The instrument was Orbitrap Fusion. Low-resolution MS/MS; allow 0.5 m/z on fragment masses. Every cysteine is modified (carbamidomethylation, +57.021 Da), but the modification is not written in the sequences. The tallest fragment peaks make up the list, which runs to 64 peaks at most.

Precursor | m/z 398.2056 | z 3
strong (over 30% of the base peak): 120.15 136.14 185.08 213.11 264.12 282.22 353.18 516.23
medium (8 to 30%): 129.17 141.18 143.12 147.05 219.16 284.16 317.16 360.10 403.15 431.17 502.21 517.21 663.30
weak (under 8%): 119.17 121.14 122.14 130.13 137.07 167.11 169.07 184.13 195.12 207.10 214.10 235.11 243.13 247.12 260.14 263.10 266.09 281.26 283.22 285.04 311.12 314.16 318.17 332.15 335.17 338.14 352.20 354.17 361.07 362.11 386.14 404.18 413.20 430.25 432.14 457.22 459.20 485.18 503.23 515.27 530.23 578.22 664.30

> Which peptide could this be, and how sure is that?
APDFVFYAPR(+10), probability 99%

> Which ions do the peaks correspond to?
120.15  immonium F
136.14  immonium Y
167.11  y1-H2O
169.07  b2
185.08  y1
264.12  y2-H2O
282.22  y2
284.16  b3
332.15  y5++
335.17  y3-H2O
353.18  y3
354.17  y3 iso1
403.15  a4
413.20  b4-H2O
431.17  b4
432.14  b4 iso1
516.23  y4
517.21  y4 iso1
530.23  b5
663.30  y5
664.30  y5 iso1